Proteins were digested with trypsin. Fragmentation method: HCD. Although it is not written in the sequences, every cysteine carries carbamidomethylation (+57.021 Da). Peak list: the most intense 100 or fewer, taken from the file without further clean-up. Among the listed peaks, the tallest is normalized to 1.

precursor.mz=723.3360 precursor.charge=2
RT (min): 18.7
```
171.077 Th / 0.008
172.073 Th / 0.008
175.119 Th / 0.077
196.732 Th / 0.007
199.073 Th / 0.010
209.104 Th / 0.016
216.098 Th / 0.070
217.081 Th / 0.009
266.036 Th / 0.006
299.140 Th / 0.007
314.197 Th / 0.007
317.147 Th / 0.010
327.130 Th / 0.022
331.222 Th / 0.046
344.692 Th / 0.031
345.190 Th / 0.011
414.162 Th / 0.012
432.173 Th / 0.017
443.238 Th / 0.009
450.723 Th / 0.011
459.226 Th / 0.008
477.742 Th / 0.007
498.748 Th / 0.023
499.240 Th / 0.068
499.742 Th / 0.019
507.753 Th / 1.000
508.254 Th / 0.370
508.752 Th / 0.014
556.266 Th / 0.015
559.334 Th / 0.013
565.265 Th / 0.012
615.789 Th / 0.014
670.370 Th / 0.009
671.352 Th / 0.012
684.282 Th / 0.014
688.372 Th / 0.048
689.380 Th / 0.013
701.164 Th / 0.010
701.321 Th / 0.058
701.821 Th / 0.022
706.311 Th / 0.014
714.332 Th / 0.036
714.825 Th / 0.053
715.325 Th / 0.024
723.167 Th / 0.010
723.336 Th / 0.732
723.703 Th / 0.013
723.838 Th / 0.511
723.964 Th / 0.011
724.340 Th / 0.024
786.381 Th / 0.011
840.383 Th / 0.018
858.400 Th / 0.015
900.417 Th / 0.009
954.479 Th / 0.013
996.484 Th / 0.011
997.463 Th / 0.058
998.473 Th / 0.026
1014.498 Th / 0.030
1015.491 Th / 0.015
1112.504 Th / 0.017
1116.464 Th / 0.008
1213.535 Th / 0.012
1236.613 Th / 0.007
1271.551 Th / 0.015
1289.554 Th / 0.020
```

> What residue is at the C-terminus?
Arginine, i.e. R.

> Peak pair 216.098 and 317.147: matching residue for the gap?
The spacing comes out at 101.049. That corresponds to threonine (T), residue mass 101.048.

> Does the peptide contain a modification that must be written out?
Negative.

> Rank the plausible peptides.
TNTDPNDEVERR
Probability: 0.99

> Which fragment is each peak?
| m/z | ion |
|---|---|
| 175.119 | y1 |
| 199.073 | b2-NH3 |
| 216.098 | b2 |
| 217.081 | int TD |
| 314.197 | y2-NH3 |
| 317.147 | b3 |
| 327.130 | int DPN |
| 331.222 | y2 |
| 414.162 | b4-H2O |
| 432.173 | b4 |
| 443.238 | y3-NH3 |
| 459.226 | y7++ |
| 498.748 | y8-H2O++ |
| 499.240 | y8-NH3++ |
| 499.742 | y8-NH3++ isotope |
| 507.753 | y8++ |
| 508.254 | y8++ isotope |
| 508.752 | y8++ 2nd isotope |
| 556.266 | y9-H2O++ |
| 559.334 | y4 |
| 565.265 | y9++ |
| 615.789 | y10++ |
| 670.370 | y5-H2O |
| 671.352 | y5-NH3 |
| 684.282 | int PNDEVE |
| 688.372 | y5 |
| 689.380 | y5 isotope |
| 714.332 | parent-H2O++ |
| 714.825 | parent-NH3++ |
| 715.325 | parent-NH3++ isotope |
| 723.336 | parent++ |
| 723.838 | parent++ isotope |
| 724.340 | parent++ 2nd isotope |
| 786.381 | y6-NH3 |
| 900.417 | y7-NH3 |
| 996.484 | y8-H2O |
| 997.463 | y8-NH3 |
| 998.473 | y8-NH3 isotope |
| 1014.498 | y8 |
| 1112.504 | y9-NH3 |
| 1213.535 | y10-NH3 |
| 1271.551 | b11 |

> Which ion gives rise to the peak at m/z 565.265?
The signal at m/z 565.265 corresponds to y9++, namely the last 9 residues (DPNDEVERR), charge 2+.